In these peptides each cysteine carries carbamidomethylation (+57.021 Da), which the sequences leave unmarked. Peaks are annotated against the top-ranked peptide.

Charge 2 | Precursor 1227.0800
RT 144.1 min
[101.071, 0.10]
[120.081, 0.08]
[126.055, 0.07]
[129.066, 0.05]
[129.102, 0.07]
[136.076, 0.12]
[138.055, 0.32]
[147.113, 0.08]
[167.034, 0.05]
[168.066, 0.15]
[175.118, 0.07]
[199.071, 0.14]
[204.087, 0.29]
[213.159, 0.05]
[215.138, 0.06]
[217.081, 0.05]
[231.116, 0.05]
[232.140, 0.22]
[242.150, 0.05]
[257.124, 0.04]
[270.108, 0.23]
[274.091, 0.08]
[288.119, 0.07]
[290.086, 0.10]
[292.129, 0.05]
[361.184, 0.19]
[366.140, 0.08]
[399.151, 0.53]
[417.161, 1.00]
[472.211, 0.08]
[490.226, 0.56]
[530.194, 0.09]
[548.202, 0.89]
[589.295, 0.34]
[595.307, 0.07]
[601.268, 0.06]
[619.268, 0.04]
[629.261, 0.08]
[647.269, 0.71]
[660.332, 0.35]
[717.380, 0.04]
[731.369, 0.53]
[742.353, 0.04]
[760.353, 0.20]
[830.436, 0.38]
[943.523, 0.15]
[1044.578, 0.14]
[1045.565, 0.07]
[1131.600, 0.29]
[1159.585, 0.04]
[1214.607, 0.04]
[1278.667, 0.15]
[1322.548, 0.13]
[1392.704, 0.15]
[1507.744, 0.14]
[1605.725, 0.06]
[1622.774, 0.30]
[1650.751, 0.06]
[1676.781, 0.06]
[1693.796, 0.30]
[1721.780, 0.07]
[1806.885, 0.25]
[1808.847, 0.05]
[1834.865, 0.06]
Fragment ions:
120.081: imm(F)
175.118: y1
199.071: SE-H2O internal
213.159: VL internal
215.138: TI internal
217.081: SE internal
231.116: MV internal
232.140: y2
242.150: VAA internal
270.108: b3-H2O
288.119: b3
361.184: y3
399.151: b4-H2O
417.161: b4
472.211: y4-H2O
490.226: y4
530.194: b5-H2O
548.202: b5
589.295: y5
629.261: b6-H2O
647.269: b6
660.332: y6
731.369: y7
760.353: b7
830.436: y8
943.523: y9
1131.600: y11
1278.667: y12
1322.548: b12
1392.704: y13
1507.744: y14
1622.774: y15
1676.781: y16-NH3
1693.796: y16
1806.885: y17
ID: [Formyl]-TASEMVLADDNFSTIVAAVEEGR
Estimated probability: 0.85
Molecular formula: C103H165N27O40S
Residues whose order the peaks leave open: T1-S3, S13-T14

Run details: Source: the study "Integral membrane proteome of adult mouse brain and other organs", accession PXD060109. Species: Mus musculus. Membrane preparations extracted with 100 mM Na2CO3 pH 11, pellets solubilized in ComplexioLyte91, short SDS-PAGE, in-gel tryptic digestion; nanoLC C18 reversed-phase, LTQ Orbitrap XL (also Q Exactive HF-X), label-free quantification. Recorded for this sample: genotype: wild type; material: skeletal muscle; extract: integral membrane fraction (carbonate-extracted); time: adult. The proteins underwent trypsin digestion.